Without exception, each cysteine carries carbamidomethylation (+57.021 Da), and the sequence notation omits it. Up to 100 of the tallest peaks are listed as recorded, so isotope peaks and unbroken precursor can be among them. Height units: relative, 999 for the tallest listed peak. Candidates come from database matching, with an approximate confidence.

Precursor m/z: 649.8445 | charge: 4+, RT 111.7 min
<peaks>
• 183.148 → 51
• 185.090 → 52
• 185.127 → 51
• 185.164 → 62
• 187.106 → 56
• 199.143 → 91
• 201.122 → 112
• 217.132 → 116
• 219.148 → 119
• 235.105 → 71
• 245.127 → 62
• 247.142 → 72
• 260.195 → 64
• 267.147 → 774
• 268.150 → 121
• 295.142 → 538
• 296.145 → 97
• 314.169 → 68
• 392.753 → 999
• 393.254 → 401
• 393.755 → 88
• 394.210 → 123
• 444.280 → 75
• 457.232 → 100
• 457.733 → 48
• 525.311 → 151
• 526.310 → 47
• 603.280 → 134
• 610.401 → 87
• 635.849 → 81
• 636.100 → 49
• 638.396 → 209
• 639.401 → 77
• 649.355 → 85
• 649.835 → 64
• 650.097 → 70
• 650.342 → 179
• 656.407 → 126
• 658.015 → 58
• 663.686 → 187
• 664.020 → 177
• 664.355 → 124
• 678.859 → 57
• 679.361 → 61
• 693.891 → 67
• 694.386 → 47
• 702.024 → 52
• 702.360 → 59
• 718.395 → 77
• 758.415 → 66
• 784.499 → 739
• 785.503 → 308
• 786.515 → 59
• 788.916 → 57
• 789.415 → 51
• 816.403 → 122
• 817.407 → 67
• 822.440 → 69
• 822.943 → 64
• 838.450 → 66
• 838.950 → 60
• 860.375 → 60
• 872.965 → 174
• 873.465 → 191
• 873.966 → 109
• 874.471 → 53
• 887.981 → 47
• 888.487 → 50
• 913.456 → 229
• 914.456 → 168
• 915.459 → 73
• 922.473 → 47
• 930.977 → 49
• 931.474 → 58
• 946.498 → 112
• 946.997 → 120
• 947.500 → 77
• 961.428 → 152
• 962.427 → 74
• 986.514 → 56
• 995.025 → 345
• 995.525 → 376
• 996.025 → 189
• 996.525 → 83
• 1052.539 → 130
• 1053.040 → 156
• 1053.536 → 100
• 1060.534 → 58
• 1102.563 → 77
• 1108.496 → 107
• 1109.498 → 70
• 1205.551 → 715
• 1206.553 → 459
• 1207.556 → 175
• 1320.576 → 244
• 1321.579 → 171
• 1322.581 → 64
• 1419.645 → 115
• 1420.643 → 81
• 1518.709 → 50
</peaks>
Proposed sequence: FFVVDPFTQEPFSRDPRTVALK
Assignment confidence: very high
Modified residues: none; Elemental formula: C122H182N30O33; Matched intensity: 61%; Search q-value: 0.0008; Measured neutral mass: 2595.349 Da
Fragment annotation:
185.127: int(AL)
199.143: int(VV)
201.122: int(TV)
217.132: int(PF-CO)
219.148: int(FV-CO)
235.105: int(FS)
245.127: int(PF)
247.142: int(FV)
260.195: y(2)
267.147: a(2)
268.150: a(2) iso1
295.142: b(2)
296.145: b(2) iso1
314.169: int(VVD)
392.753: y(7)²⁺
393.254: y(7)²⁺ iso1
393.755: y(7)²⁺ iso2
394.210: b(3)
525.311: int(PRTVA)
526.310: int(PRTVA) iso1
638.396: int(PRTVAL)
639.401: int(PRTVAL) iso1
663.686: y(17)³⁺
664.020: y(17)³⁺ iso1
664.355: y(17)³⁺ iso2
693.891: y(12)²⁺
702.024: y(18)³⁺
702.360: y(18)³⁺ iso1
758.415: y(13)²⁺
784.499: y(7)
785.503: y(7) iso1
822.440: y(14)²⁺
822.943: y(14)²⁺ iso1
872.965: y(15)²⁺
873.465: y(15)²⁺ iso1
873.966: y(15)²⁺ iso2
874.471: y(15)²⁺ iso3
946.498: y(16)²⁺
946.997: y(16)²⁺ iso1
947.500: y(16)²⁺ iso2
986.514: y(17)-NH3²⁺
995.025: y(17)²⁺
995.525: y(17)²⁺ iso1
996.025: y(17)²⁺ iso2
996.525: y(17)²⁺ iso3
1052.539: y(18)²⁺
1053.040: y(18)²⁺ iso1
1053.536: y(18)²⁺ iso2

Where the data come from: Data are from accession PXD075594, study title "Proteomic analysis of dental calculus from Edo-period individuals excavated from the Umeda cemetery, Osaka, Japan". Recorded for this sample: organism: Homo sapiens; material: dental calculus (archaeological). The sample was digested using trypsin. Spectra were acquired by HCD fragmentation; the instrument was Q Exactive Plus.